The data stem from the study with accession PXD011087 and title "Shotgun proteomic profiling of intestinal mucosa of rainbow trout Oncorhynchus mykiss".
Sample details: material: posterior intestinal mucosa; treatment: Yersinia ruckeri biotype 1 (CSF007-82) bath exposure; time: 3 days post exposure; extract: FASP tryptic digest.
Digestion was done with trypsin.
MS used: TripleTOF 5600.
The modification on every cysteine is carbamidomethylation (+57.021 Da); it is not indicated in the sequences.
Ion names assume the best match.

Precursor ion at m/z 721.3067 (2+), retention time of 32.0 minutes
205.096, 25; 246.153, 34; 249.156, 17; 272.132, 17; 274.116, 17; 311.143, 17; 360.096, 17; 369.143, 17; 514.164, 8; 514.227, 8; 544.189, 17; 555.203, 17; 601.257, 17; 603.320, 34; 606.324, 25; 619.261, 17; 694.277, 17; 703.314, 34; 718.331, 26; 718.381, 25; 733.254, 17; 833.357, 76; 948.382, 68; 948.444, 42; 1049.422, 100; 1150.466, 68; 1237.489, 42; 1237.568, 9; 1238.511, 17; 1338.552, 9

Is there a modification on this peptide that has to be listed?
Modifications to report: none.

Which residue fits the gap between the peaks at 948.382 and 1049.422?
A difference of 101.040 is observed; it matches threonine (T), residue mass 101.048.

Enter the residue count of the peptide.
13 amino acid residues.

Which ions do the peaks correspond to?
y2 +AR at 246.153, y5 +EEV at 603.320, y6 +D at 718.331, y7 +D at 833.357, y8 +D at 948.382, y9 +T at 1049.422, y10 +T at 1150.466, y11 +S at 1237.489, y11++ at 619.261, b2 +GF at 205.096, b3-H2O at 274.116

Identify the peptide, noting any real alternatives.
1. GFSTTDDDEEVAR: 99%

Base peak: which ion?
For m/z 1049.422, the assignment is y9: the last 9 residues (TDDDEEVAR), charge 1+.

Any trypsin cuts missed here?
It has none.

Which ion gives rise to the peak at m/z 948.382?
The ion observed at m/z 948.382 is y8. It represents the last 8 residues (DDDEEVAR), charge 1+.

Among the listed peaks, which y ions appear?
y2, y5, y6, y7, y8, y9, y10 and y11.